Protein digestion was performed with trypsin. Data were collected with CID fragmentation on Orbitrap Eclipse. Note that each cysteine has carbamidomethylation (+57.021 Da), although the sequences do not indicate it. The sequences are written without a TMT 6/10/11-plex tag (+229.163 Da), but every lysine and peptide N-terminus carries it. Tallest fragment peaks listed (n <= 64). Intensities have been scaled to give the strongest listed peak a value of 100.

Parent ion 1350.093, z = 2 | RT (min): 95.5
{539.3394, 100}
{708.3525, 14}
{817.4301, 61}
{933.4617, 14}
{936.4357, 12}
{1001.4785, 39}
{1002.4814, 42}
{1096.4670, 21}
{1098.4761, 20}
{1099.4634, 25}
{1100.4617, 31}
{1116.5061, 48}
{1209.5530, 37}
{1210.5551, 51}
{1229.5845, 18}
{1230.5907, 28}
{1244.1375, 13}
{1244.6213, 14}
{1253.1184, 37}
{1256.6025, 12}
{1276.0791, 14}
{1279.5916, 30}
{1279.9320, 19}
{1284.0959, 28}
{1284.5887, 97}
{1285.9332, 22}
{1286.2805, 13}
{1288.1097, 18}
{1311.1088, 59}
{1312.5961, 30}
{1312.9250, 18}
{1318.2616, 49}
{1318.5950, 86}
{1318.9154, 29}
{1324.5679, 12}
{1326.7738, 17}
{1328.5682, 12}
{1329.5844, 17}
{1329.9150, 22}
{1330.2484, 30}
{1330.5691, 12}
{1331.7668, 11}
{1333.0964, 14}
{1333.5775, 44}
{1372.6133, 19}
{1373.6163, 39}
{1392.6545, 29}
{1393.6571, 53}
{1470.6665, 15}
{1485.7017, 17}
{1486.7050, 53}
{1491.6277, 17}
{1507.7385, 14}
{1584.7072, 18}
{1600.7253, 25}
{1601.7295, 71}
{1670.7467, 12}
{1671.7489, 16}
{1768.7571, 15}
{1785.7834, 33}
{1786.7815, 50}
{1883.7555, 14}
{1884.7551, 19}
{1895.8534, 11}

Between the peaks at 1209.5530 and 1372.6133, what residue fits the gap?
Observed 163.0603, residue mass 163.0633, matched to tyrosine (Y).

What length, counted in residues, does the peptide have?
It contains 17 residues.

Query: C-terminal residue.
Lysine, symbol K.

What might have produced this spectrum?
SNYNNNCIYIDS(+79.97)DYDYK (confidence 99%)

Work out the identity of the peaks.
539.3394 [y2], 708.3525 [b4], 817.4301 [y4], 936.4357 [b6], 1001.4785 [y6-H3PO4], 1002.4814 [y6-H3PO4 isotope], 1096.4670 [b7], 1099.4634 [y6], 1100.4617 [y6 isotope], 1116.5061 [y7-H3PO4], 1209.5530 [b8], 1210.5551 [b8 isotope], 1229.5845 [y8-H3PO4], 1372.6133 [b9], 1392.6545 [y9-H3PO4], 1485.7017 [b10], 1600.7253 [b11]

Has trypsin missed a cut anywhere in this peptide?
None were missed.